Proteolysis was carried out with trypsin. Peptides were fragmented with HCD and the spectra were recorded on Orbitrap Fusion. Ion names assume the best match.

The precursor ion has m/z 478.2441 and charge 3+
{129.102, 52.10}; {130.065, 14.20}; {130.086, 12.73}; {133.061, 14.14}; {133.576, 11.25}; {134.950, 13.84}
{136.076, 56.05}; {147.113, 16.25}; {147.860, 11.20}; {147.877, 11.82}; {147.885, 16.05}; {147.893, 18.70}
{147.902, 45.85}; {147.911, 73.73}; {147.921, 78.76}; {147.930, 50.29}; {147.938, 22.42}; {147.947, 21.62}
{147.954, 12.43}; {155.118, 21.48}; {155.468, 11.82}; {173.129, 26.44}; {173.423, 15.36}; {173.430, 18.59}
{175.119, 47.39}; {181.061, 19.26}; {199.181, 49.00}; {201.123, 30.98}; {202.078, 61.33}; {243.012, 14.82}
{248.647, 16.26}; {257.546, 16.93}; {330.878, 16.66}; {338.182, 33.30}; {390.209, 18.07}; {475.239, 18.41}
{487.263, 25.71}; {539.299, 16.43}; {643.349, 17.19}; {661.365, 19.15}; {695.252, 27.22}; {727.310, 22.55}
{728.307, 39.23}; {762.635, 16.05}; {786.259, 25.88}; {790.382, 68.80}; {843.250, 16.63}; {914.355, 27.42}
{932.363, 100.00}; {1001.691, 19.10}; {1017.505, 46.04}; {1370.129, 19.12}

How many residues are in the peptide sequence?
The peptide has 12 residues.

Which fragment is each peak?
{"175.119": "y1", "338.182": "y2", "475.239": "y3", "790.382": "y6", "1017.505": "y8", "201.123": "b2", "643.349": "b6", "173.129": "a2", "136.076": "Y immonium"}

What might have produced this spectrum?
LSSQNLSDLHYR 99%